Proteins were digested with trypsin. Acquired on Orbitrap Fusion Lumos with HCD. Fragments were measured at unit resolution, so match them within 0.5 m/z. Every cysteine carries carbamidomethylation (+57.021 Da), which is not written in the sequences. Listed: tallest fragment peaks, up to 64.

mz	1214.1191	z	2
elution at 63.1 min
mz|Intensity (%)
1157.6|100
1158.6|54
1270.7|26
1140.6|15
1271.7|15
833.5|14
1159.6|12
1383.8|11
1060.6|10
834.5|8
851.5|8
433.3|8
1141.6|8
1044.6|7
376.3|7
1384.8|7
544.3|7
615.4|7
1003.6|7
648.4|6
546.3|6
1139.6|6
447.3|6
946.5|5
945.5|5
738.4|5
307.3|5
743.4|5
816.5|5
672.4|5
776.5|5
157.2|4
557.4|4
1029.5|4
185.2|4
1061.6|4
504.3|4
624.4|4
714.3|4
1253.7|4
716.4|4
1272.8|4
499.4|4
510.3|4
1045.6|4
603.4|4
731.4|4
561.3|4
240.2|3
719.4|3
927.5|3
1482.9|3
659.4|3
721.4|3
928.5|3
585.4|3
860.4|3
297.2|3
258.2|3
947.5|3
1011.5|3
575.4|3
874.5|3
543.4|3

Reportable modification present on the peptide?
No, none to report.

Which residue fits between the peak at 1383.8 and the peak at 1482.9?
The gap amounts to 99.1; the matching residue is valine (V) at residue mass 99.1.

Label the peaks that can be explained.
157.2 -> a2 | 185.2 -> b2 | 297.2 -> b3-NH3 | 307.3 -> y2 | 499.4 -> b5 | 648.4 -> y5 | 719.4 -> y6 | 731.4 -> a7 | 776.5 -> y7 | 816.5 -> y8-NH3 | 833.5 -> y8 | 834.5 -> y8+i | 874.5 -> b8 | 927.5 -> b9-H2O | 945.5 -> b9 | 946.5 -> y9 | 947.5 -> y9+i | 1003.6 -> y10 | 1044.6 -> b10 | 1045.6 -> b10+i | 1060.6 -> y11 | 1061.6 -> y11+i | 1140.6 -> b11-NH3 | 1141.6 -> b11-NH3+i | 1157.6 -> y12 or b11 | 1270.7 -> y13 or b12 | 1383.8 -> y14 | 1384.8 -> y14+i | 1482.9 -> y15

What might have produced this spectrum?
  AIEQGPYDAVILPGGLGGANNLCK, confident

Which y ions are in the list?
y2, y5, y6, y7, y8, y9, y10, y11, y14 and y15.